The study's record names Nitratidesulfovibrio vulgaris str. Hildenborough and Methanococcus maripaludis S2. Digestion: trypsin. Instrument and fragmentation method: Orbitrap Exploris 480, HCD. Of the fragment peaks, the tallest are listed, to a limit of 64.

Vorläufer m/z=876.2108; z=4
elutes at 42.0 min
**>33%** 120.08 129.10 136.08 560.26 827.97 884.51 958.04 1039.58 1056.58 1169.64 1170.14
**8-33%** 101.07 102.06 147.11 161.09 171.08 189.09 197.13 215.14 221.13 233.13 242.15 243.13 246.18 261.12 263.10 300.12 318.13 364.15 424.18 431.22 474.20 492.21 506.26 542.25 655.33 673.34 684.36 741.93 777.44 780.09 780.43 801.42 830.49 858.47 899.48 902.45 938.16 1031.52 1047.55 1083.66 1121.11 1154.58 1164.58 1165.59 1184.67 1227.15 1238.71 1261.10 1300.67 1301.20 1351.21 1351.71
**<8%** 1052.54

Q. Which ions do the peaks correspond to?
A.
y1: 147.11
y2: 246.18
y4: 506.26
y7: 830.49
y9: 1056.58
y10: 1184.67
y13++: 741.93
y14++: 777.44
y15++: 827.97
y16++: 884.51
y17++: 958.04
y18++: 1039.58
y19++: 1121.11
y20++: 1169.64
y20+++: 780.09
y21++: 1227.15
y23++: 1351.21
b2: 189.09
b3: 318.13
b4: 431.22
b5: 560.26
b6: 673.34
b8: 902.45
y1-H2O: 129.10
b2-H2O: 171.08
b3-H2O: 300.12
b5-H2O: 542.25
b6-H2O: 655.33
b9-H2O: 1031.52
a2: 161.09
internal-PV: 197.13
internal-IT: 215.14
internal-PY-CO: 233.13
internal-IQ: 242.15
internal-EI: 243.13
internal-PY: 261.12
internal-FD: 263.10
internal-TFD: 364.15
internal-QTFD: 492.21
imm(Q): 101.07
imm(E): 102.06
imm(F): 120.08
imm(Y): 136.08
y20+++ isotope: 780.43
y20++ isotope: 1170.14
y23++ isotope: 1351.71

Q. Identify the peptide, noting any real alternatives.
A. TSEIEIQTFDPYYFITAQGLKPEPVKMEVK [0.99]

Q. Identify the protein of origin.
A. endopeptidase La (DVU_1472, Q72C12, Nitratidesulfovibrio vulgaris), residues 402 to 431.

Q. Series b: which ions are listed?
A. b2, b3, b4, b5, b6 and b8.

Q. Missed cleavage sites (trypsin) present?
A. 1; cleavage was missed after K26.